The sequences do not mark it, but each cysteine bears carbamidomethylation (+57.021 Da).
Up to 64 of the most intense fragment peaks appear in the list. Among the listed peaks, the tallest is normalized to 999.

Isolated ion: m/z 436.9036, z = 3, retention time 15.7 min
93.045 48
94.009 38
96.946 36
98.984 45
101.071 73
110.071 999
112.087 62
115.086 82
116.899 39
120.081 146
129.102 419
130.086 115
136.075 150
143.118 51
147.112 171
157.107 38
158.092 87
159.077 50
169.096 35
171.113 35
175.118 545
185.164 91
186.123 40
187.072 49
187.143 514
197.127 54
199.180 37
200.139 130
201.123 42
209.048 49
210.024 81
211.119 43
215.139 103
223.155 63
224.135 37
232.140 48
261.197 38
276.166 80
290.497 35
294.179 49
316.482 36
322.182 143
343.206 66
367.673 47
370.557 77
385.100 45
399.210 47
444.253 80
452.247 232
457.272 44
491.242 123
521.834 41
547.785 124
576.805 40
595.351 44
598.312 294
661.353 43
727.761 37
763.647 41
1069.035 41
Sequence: ITLHREDTPAR
Match confidence: almost certain, 99%
PTMs: none | Chemical formula: C55H93N19O18 | Calculated mass: 1307.6946 Da | Precursor mass error: -4.3 ppm | Explained intensity: 49% | Bonds covered: 6 of 10 | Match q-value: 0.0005 | Protein: STAS domain-containing protein (NITMOv2_0023, A0A0K2G7B0) | Location: 4-14 | Taxon: Nitrospira moscoviensis | Precursor neutral mass: 1307.689 Da | Stretches of unproven order: H4-D7, P9-A10
Marked peaks:
H immonium 110.071
R-NH3 immonium 112.087
y1-H2O 157.107
y1-NH3 158.092
internal PA 169.096
y1 175.118
a2 187.143
b2-H2O 197.127
b2 215.139
b4-H2O++ 224.135
y3 343.206
y10+++ 399.210
y4 444.253
y8++ 491.242
y9++ 547.785
y10++ 598.312

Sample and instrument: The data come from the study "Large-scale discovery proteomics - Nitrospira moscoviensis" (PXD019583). The biological material was derived from Nitrospira moscoviensis. Recorded for this sample: run type: fraction series; strain: M-1; genome: NZ_CP011801.1; material: cells; medium: NOB mineral salts medium with nitrite; setting: membrane bioreactor, steady state; extract: soluble protein fraction, high pH reversed-phase fractionated; fraction: high pH fraction 3. Proteolytic enzyme: trypsin. The instrument was Q Exactive.